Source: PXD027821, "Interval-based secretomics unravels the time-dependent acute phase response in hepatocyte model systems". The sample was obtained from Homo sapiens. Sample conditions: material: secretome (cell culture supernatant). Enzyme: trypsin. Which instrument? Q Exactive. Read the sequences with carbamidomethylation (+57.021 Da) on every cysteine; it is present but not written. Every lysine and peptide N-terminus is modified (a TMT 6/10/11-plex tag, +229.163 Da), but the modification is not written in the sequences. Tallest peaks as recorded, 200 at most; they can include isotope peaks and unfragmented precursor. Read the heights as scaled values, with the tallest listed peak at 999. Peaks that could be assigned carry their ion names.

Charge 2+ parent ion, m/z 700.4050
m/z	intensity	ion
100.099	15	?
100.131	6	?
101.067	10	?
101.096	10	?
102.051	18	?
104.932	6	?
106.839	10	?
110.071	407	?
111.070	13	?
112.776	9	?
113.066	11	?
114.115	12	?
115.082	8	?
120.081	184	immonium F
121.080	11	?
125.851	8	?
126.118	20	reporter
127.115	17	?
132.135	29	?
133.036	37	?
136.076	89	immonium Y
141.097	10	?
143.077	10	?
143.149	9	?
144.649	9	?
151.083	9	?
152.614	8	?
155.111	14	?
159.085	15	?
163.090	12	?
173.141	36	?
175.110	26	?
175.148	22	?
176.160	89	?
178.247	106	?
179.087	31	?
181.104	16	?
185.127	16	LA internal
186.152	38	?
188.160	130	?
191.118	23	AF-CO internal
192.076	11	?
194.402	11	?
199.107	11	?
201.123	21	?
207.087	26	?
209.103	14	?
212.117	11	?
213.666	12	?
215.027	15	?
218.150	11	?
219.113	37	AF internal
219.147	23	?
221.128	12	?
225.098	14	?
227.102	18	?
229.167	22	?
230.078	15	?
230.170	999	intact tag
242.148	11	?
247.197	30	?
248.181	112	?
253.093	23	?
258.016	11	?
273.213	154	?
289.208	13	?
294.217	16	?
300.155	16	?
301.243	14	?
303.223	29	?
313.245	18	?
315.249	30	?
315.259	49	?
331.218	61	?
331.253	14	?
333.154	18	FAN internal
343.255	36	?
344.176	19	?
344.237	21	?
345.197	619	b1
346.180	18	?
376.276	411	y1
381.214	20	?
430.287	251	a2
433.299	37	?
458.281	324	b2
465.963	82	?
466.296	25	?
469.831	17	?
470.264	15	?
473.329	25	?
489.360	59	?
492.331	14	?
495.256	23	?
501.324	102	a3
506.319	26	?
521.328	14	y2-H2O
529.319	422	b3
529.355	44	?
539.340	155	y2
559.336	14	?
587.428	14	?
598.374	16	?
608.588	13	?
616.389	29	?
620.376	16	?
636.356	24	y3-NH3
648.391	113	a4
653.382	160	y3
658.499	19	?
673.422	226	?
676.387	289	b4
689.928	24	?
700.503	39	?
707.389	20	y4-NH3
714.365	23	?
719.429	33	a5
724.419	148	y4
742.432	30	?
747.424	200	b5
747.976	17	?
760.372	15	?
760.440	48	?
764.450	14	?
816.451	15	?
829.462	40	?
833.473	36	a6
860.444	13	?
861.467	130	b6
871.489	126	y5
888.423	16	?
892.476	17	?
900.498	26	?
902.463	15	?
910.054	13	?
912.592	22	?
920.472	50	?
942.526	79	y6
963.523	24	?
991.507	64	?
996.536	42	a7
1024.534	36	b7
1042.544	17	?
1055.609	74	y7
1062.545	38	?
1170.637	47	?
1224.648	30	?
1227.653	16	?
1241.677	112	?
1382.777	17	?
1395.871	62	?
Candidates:
  DLAFANYK - 99%
PTMs: only the fixed ones; Bonds covered: 7 of 7; Taxon: Homo sapiens; Precursor neutral mass: 1398.795 Da